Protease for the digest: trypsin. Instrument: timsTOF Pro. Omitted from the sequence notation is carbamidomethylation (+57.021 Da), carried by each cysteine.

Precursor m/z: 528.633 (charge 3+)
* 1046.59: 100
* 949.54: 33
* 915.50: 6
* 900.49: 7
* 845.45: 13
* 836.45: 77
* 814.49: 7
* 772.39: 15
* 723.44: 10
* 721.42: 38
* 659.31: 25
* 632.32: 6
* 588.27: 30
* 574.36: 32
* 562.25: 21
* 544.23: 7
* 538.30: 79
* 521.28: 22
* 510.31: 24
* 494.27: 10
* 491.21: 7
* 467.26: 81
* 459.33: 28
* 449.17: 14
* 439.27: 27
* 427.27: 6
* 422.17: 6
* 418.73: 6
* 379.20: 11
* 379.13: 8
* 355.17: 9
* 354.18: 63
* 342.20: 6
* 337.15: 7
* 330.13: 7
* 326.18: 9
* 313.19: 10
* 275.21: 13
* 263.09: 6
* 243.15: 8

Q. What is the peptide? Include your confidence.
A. PGAQLAPLDFDALKK
Match confidence: 0.99

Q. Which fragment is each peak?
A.
313.19 int. AQL
354.18 b4
418.73 y7++
439.27 a5
449.17 int. DFDA
459.33 y4
467.26 b5
491.21 int. LDFD
510.31 a6
521.28 b6-NH3
538.30 b6
574.36 y5
588.27 int. PLDFD
659.31 int. PLDFDA
721.42 y6
836.45 y7
845.45 b9-H2O
949.54 y8
1046.59 y9

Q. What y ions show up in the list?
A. y4, y5, y6, y7, y8 and y9.

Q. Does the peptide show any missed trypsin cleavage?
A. The count is 1, after K14.

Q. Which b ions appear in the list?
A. b4, b5 and b6.

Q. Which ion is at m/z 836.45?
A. Assignment for m/z 836.45: y7, i.e. the last 7 residues (DFDALKK), charge 1+.